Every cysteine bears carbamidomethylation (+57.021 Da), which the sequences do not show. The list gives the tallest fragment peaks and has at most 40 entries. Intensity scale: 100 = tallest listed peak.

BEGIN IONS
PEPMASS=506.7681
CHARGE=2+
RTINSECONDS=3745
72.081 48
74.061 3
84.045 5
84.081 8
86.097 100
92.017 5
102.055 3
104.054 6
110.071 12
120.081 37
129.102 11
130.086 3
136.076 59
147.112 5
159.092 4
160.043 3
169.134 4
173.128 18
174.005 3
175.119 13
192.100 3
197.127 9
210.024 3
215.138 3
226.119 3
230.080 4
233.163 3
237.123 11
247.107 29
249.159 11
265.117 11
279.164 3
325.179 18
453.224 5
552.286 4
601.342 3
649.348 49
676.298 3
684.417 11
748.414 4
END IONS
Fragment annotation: 175.12: y1 +R; 453.22: y3 +MF; 649.35: y5 +PV; 325.18: y5++; 748.41: y6 +V; 265.12: b2 +YT; 247.11: b2-H2O; 237.12: a2; 169.13: internal-VP-CO; 197.13: internal-VP; 72.08: imm(V); 74.06: imm(T); 104.05: imm(M); 120.08: imm(F); 136.08: imm(Y)
Possible identities:
1. YTVPVMFR (probable, 95%)
Mods: none
Precursor mass error: +0.5 ppm
Share of listed intensity explained: 57%
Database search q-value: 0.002
Measured neutral mass: 1011.522 Da
Stretches of unproven order: Y1-T2, P4-V5, M6-F7

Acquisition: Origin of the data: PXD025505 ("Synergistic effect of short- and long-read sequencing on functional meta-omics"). Sample conditions: organism: human gut metagenome; material: feces; clinical group: healthy; extract: protein fraction from sequential DNA/RNA/protein extraction, in-gel tryptic digest. The digesting enzyme was trypsin. MS instrument: Q Exactive HF.